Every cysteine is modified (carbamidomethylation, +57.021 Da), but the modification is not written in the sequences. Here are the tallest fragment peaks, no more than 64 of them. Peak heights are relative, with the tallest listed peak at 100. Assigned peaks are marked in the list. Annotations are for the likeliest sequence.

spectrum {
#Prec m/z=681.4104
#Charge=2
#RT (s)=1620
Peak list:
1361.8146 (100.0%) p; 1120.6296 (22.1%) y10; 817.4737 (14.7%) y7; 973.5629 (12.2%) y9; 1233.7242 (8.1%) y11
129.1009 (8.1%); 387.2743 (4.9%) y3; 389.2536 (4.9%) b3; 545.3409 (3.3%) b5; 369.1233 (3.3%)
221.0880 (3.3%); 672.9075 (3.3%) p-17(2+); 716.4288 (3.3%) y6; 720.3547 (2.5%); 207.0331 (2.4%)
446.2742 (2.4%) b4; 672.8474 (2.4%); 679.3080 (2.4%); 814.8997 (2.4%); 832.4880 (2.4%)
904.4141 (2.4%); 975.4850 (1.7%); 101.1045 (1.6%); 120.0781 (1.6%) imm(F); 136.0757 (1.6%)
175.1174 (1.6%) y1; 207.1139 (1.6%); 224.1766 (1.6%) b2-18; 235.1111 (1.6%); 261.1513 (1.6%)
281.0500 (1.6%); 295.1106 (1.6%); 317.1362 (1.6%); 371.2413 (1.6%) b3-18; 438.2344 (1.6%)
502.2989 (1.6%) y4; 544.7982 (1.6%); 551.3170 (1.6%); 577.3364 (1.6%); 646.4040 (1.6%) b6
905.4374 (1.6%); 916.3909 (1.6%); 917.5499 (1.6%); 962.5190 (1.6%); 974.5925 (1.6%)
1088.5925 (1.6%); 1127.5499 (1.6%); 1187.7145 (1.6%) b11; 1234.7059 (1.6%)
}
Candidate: KLFGVTTLDIVR
Conf.: tentative
Alternatives: KLFGVTTLDVLR - tentative
More than one peptide fits the precursor and some of the fragments.
Precursor neutral mass: 1360.806 Da

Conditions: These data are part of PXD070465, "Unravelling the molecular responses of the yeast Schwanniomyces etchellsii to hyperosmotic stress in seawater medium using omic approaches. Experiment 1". Experimental condition: organism: Schwanniomyces etchellsii; strain: CECT 11406; material: yeast cells. Protease for the digest: trypsin. Instrument of acquisition: TripleTOF 6600+.